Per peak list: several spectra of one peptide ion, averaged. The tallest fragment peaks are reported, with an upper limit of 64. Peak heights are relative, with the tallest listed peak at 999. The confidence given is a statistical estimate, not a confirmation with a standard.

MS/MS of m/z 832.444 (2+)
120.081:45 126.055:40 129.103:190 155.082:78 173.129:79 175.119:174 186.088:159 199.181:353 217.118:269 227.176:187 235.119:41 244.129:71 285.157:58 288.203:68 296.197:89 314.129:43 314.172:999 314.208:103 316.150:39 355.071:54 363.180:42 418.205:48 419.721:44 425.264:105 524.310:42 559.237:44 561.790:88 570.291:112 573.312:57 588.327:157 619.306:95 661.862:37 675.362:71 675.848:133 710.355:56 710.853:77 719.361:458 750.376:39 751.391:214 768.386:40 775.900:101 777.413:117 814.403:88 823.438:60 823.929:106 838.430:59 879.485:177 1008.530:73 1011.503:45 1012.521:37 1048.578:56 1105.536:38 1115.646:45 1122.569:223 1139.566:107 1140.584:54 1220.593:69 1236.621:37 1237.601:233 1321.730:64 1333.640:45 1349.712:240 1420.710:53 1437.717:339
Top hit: LISLDNEKYYHLR [99%]
Formula: C76H118N20O22; Calculated mass: 1662.8730 Da; Explained intensity: 51%; Backbone bonds with an ion: 12 of 12
Matched peaks: y1 at 175.119; y2 at 288.203; y3 at 425.264; y4 at 588.327; y5 at 751.391; y6 at 879.485; y7 at 1008.530; y8 at 1122.569; y8^2 at 561.790; y9 at 1237.601; y9^2 at 619.306; y10^2 at 675.848; y11 at 1437.717; y11^2 at 719.361; y12^2 at 775.900; b2 at 227.176; b3 at 314.208; y8-NH3 at 1105.536; y11-H2O^2 at 710.355; y11-NH3^2 at 710.853; b3-H2O at 296.197; b5-H2O at 524.310; b7-NH3 at 768.386; a2 at 199.181; precursor-H2O^2 at 823.438; precursor-NH3^2 at 823.929; int SLD at 316.150

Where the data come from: Species: Escherichia coli. Acquired with HCD fragmentation.